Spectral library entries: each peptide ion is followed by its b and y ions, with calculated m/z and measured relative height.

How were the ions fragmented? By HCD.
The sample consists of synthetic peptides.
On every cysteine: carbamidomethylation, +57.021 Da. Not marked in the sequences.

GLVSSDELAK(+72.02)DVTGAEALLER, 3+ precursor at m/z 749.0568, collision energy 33
> (171.113,27%) b(2)
> (175.119,33%) y(1)
> (270.181,19%) b(3)
> (304.162,12%) y(2)
> (357.213,8%) b(4)
> (417.246,23%) y(3)
> (530.330,17%) y(4)
> (601.367,31%) y(5)
> (730.409,32%) y(6)
> (801.446,14%) y(7)
> (858.468,79%) y(8)
> (872.436,9%) b(9)
> (959.516,100%) y(9)
> (1058.584,14%) y(10)
> (1173.611,36%) y(11)
> (1187.579,9%) b(11)
> (1373.727,13%) y(12)

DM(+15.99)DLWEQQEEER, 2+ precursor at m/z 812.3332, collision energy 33
> (175.119,17%) y(1)
> (263.070,36%) b(2)
> (304.162,14%) y(2)
> (378.097,96%) b(3)
> (433.204,10%) y(3)
> (491.181,15%) b(4)
> (562.247,11%) y(4)
> (677.260,7%) b(5)
> (690.305,15%) y(5)
> (806.303,3%) b(6)
> (818.364,34%) y(6)
> (947.406,73%) y(7)
> (1133.486,100%) y(8)
> (1246.570,17%) y(9)
> (1361.597,28%) y(10)

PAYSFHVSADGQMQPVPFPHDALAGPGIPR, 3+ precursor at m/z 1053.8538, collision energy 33
> (169.097,16%) b(2)
> (175.119,27%) y(1)
> (272.172,22%) y(2)
> (552.301,11%) y(11)^2+
> (600.828,43%) y(12)^2+
> (630.786,17%) b(12)^2+
> (667.389,15%) y(7)
> (703.320,28%) b(6)
> (760.335,11%) b(14)^2+
> (780.473,12%) y(8)
> (802.388,16%) b(7)
> (851.510,39%) y(9)
> (966.537,17%) y(10)
> (1200.648,33%) y(12)
> (1260.564,15%) b(12)
> (1391.605,12%) b(13)
> (1444.770,100%) y(14)
> (1519.663,16%) b(14)
> (1640.891,28%) y(16)

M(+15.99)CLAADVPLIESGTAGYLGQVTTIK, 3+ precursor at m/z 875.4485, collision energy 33
> (147.113,20%) y(1)
> (260.197,11%) y(2)
> (361.245,24%) y(3)
> (462.292,36%) y(4)
> (540.308,5%) y(10)^2+
> (561.361,17%) y(5)
> (689.419,11%) y(6)
> (698.378,2%) y(14)^2+
> (746.441,76%) y(7)
> (859.525,36%) y(8)
> (924.509,2%) y(18)^2+
> (1022.588,24%) y(9)
> (1079.609,100%) y(10)
> (1150.647,33%) y(11)
> (1251.694,14%) y(12)
> (1308.716,18%) y(13)
> (1316.622,8%) b(12)
> (1395.748,16%) y(14)
> (1524.790,10%) y(15)
> (1637.875,2%) y(16)
> (1848.011,2%) y(18)

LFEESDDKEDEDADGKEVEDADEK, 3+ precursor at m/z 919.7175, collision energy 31
> (147.113,47%) y(1)
> (261.160,91%) b(2)
> (276.155,100%) y(2)
> (390.202,25%) b(3)
> (391.182,22%) y(3)
> (403.182,1%) y(7)^2+
> (462.219,56%) y(4)
> (519.245,14%) b(4)
> (531.751,6%) y(9)^2+
> (560.262,49%) y(10)^2+
> (577.246,15%) y(5)
> (606.277,7%) b(5)
> (617.775,5%) y(11)^2+
> (653.294,14%) y(12)^2+
> (706.289,29%) y(6)
> (710.807,13%) y(13)^2+
> (721.304,5%) b(6)
> (726.786,5%) b(12)^2+
> (762.305,7%) b(13)^2+
> (775.329,10%) y(14)^2+
> (805.357,21%) y(7)
> (819.818,4%) b(14)^2+
> (832.842,5%) y(15)^2+
> (836.331,7%) b(7)
> (897.363,7%) y(16)^2+
> (912.376,6%) b(16)^2+
> (934.400,60%) y(8)
> (961.411,16%) y(17)^2+
> (964.426,3%) b(8)
> (976.898,18%) b(17)^2+
> (1018.924,19%) y(18)^2+
> (1026.432,9%) b(18)^2+
> (1062.495,5%) y(9)
> (1076.438,4%) y(19)^2+
> (1119.516,20%) y(10)
> (1119.954,37%) y(20)^2+
> (1148.467,15%) b(20)^2+
> (1183.985,2%) b(21)^2+
> (1184.475,14%) y(21)^2+
> (1208.495,6%) b(10)
> (1234.543,7%) y(11)
> (1241.499,14%) b(22)^2+
> (1248.996,51%) y(22)^2+
> (1305.580,3%) y(12)
> (1306.020,12%) b(23)^2+
> (1322.531,13%) y(23)^2+
> (1337.538,6%) b(11)
> (1420.607,2%) y(13)
> (1452.565,7%) b(12)
> (1523.602,3%) b(13)
> (1638.629,14%) b(14)
> (1695.650,3%) b(15)
> (1793.720,5%) y(16)
> (1952.788,2%) b(17)

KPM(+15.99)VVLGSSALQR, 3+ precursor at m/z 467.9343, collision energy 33
> (175.119,72%) y(1)
> (208.634,4%) y(3)^2+
> (226.155,7%) b(2)
> (286.167,6%) b(5)^2+
> (303.178,40%) y(2)
> (373.190,7%) b(3)
> (416.262,96%) y(3)
> (472.259,43%) b(4)
> (487.299,73%) y(4)
> (571.327,100%) b(5)
> (574.331,58%) y(5)
> (661.363,26%) y(6)
> (684.411,39%) b(6)
> (718.384,74%) y(7)
> (741.433,24%) b(7)
> (828.465,7%) b(8)
> (831.468,14%) y(8)

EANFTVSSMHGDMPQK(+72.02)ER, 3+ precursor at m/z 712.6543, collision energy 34
> (175.119,22%) y(1)
> (201.087,19%) b(2)
> (304.162,8%) y(2)
> (315.130,19%) b(3)
> (365.198,8%) y(5)^2+
> (462.198,4%) b(4)
> (504.278,9%) y(3)
> (563.246,1%) b(5)
> (585.272,64%) y(9)^2+
> (632.336,6%) y(4)
> (650.792,9%) y(10)^2+
> (694.308,12%) y(11)^2+
> (729.389,69%) y(5)
> (737.824,59%) y(12)^2+
> (787.359,34%) y(13)^2+
> (837.882,48%) y(14)^2+
> (860.429,58%) y(6)
> (911.417,17%) y(15)^2+
> (916.901,4%) b(16)^2+
> (968.438,7%) y(16)^2+
> (975.456,22%) y(7)
> (1032.478,100%) y(8)
> (1169.537,48%) y(9)
> (1300.577,11%) y(10)
> (1387.609,9%) y(11)
> (1474.641,14%) y(12)
> (1573.710,3%) y(13)